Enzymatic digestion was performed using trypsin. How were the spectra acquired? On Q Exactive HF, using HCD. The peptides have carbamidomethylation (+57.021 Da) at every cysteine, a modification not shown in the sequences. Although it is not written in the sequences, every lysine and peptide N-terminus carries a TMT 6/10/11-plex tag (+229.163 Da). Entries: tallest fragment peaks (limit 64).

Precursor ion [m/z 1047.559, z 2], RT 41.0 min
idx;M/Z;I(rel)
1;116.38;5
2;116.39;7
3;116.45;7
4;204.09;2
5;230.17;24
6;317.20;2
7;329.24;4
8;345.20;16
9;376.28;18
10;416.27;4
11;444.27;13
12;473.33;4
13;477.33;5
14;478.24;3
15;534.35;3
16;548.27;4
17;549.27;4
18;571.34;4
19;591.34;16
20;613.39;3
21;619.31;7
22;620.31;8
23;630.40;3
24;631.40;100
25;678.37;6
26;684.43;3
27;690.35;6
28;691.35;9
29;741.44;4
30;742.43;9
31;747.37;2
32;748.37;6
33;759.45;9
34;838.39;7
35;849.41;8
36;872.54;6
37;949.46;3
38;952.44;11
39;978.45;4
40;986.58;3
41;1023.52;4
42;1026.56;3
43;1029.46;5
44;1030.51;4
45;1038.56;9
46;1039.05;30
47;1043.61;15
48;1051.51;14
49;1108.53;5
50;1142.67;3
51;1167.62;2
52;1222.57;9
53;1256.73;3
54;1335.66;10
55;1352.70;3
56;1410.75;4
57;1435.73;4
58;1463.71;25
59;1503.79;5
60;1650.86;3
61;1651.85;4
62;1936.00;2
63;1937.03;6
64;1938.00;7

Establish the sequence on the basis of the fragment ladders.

The precursor sits at m/z 1047.559 with charge 2+, so the neutral mass is 2093.103 Da.

y series, read from the C-terminus, starting from water plus a proton (19.018):
y1 376.28: +357.26 = K(+229.16)
y2 477.33: +101.05 = T
y3 534.35: +57.02 = G
y4 631.40: +97.05 = P
y5 759.45: +128.05 = Q
y6 872.54: +113.09 = L/I
y7 986.58: +114.04 = N
y8 1043.61: +57.03 = G
y9 1142.67: +99.06 = V
y10 1256.73: +114.06 = N
y12 1503.79: +247.06 = perhaps C(+57.02) + S (order unknown)
y13 1650.86: +147.07 = F
Last y ion to MH+: 443.25 = perhaps D + V, after taking off the terminal +229.16 (order unknown)

b series (read from the N-terminus; start 1.007, a proton):
b1 345.20: +344.19 = D with the terminal +229.16
b2 444.27: +99.07 = V
b3 591.34: +147.07 = F
b4 678.37: +87.03 = S
b5 838.39: +160.02 = C(+57.02)
b6 952.44: +114.05 = N
b7 1051.51: +99.07 = V
b8 1108.53: +57.02 = G
b9 1222.57: +114.04 = N
b10 1335.66: +113.09 = L/I
b11 1463.71: +128.05 = Q

Result: DVFSCNVGNLQPGTK, 2093.098 Da (calculated). The ladders do not distinguish L from I.

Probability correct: 99%
Fragment ions:
y1 +K	376.28
y2 +T	477.33
y3 +G	534.35
y4 +P	631.40
y5 +Q	759.45
y6 +L	872.54
y7 +N	986.58
y8 +G	1043.61
y9 +V	1142.67
y10 +N	1256.73
y12 +SC	1503.79
y13 +F	1650.86
b1 +D	345.20
b2 +V	444.27
b3 +F	591.34
b4 +S	678.37
b5 +C	838.39
b6 +N	952.44
b7 +V	1051.51
b8 +G	1108.53
b9 +N	1222.57
b10 +L	1335.66
b11 +Q	1463.71
y4-H2O	613.39
y5-H2O	741.44
y5-NH3	742.43
a1	317.20
a2	416.27
a11	1435.73
parent-H2O²⁺	1038.56
parent-NH3²⁺	1039.05
intact tag	230.17
y13+i	1651.85